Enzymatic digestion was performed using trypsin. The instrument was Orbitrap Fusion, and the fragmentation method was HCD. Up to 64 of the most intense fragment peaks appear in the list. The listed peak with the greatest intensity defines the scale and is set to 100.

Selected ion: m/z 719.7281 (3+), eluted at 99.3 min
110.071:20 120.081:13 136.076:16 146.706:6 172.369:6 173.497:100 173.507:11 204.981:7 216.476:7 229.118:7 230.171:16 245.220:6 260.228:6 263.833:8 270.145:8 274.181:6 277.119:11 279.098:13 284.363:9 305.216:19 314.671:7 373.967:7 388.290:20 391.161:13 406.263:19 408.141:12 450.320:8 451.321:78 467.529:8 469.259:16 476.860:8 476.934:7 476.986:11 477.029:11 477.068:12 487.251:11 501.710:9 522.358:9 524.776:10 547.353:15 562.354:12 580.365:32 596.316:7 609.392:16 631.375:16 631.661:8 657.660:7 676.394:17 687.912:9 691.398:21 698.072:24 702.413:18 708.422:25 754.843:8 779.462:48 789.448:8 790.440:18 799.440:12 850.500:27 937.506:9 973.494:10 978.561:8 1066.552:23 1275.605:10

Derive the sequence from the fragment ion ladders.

Precursor (3+) at m/z 719.7281: neutral mass 2156.162 Da.

y ladder as read from the C-terminus, with water plus a proton (19.018) as the base:
y1 451.321: +432.303 = K(+304.21)
y2 580.365: +129.044 = E
y3 708.422: +128.057 = Q
y4 779.462: +71.040 = A
y5 850.500: +71.038 = A
y6 978.561: +128.061 = Q
From the last y ion to the whole peptide (MH+): 1178.61 = a gap of unknown composition

b series from the N-terminal end, starting value H+ (1.007):
b2 547.353: +546.346 = a mass that would fit K(+304.21) + N
b3 676.394: +129.041 = E
b4 790.440: +114.046 = N
b5 937.506: +147.066 = F
b6 1066.552: +129.046 = E

The complement of y 978.561 lies 113.06 from b 1066.552: L/I

These singly charged ions give only part of the sequence: [546.346]ENFELQAAQEK[TMTpro]. I and L are not distinguished.

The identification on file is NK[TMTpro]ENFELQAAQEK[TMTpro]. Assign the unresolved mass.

NK[TMTpro] weighs 546.345, for the gap of 546.346.
Whole peptide: calculated 2156.172 Da, measured 2156.162.

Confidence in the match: 0.99
Peak identities:
- immonium F, 120.081
- b2 2+, 274.181
- whole tag, 305.216
- internal-ENF, 391.161
- y1, 451.321
- b5 2+, 469.259
- b6-H2O 2+, 524.776
- b2, 547.353
- y2-H2O, 562.354
- y2, 580.365
- b3, 676.394
- y3-NH3, 691.398
- y3, 708.422
- y4, 779.462
- b4, 790.440
- y5, 850.500
- b5, 937.506
- y6, 978.561
- b6, 1066.552